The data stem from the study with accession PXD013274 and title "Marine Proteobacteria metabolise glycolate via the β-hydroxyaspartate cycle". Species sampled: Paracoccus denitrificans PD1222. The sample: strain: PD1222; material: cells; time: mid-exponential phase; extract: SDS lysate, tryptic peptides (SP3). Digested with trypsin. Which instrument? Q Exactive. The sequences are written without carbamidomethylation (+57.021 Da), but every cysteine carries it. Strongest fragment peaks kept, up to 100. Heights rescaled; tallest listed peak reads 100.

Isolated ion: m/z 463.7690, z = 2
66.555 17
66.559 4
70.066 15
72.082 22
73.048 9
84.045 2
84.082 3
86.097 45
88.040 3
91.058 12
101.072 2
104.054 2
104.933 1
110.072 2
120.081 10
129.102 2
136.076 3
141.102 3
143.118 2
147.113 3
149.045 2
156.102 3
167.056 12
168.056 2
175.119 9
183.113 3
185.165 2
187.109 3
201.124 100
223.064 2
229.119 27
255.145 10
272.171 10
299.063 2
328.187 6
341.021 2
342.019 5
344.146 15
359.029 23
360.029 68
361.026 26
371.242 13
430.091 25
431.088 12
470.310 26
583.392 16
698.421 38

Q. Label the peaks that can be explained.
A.
a2+	201.124
Imm-L/I	86.097
y6+	698.421
b2+	229.119
y4+	470.310
Imm-V	72.082
y5+	583.392
b3+	344.146
Imm-P	70.066
y3+	371.242
y2+	272.171
y2-NH3+	255.145
y1+	175.119
internal DLV	328.187
a1+	88.040

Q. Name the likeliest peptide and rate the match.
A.
- DIDLVVPR (0.99)

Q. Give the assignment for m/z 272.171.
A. m/z 272.171, ion y2+, the last 2 residues (PR), charge 1+.

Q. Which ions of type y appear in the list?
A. y1, y2, y3, y4, y5 and y6.

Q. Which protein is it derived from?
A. Nucleoside ABC transporter ATP-binding protein (Pden_0527, A1AZE5), residues 30 to 37.

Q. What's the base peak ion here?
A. Assignment for m/z 201.124: a2+, i.e. the first 2 residues (DI), charge 1+, minus CO.